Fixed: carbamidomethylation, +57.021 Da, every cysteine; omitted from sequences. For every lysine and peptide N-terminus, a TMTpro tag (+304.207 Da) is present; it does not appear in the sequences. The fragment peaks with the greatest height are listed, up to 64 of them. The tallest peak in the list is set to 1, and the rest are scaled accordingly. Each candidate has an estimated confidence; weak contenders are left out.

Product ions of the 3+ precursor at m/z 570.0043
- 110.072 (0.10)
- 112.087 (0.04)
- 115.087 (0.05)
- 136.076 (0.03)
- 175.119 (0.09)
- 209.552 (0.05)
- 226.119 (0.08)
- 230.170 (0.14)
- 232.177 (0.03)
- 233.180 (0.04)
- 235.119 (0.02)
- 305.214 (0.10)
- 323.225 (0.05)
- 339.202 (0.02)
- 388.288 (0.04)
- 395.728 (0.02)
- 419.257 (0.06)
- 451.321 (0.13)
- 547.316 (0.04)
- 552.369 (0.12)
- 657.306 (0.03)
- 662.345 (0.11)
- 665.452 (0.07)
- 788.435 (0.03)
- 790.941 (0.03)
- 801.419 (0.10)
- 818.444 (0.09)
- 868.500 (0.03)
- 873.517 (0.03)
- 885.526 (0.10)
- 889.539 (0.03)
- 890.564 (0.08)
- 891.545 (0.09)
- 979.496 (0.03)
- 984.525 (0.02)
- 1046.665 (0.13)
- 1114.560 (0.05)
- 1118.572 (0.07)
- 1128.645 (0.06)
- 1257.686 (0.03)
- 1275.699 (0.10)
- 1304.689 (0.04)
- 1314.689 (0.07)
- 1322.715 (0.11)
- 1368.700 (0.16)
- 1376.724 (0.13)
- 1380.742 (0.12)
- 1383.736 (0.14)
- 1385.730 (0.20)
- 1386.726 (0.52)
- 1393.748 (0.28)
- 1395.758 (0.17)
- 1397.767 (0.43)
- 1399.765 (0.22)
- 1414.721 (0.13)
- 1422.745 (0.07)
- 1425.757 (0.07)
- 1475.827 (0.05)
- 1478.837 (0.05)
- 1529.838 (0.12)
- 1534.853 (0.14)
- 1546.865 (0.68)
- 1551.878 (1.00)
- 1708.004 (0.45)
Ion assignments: y1 (451.32); y2 (552.37); y3 (665.45); y5 (890.56); y6 (1046.67); b1 (419.26); b2 (547.32); b3 (662.35); b4 (818.44); b8 (1257.69); b4-NH3 (801.42); precursor (1708.00); R-NH3 immonium (112.09); cleaved tag (305.21)
Putative peptide: NQDRPQLTK (very likely)
Mass error: -0.8 ppm
Explained intensity: 19%
Backbone bonds with an ion: 7 of 8
Protein match: Ceramide synthase 4 (CERS4, Q9HA82)
Location: 123-131
Precursor neutral mass: 1706.991 Da

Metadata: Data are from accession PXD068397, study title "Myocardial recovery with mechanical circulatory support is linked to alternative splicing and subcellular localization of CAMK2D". The sample under study is from Homo sapiens. Digestion enzyme: trypsin. MS used: Q Exactive HF-X. Note that fragments of known charge are reported as if singly charged.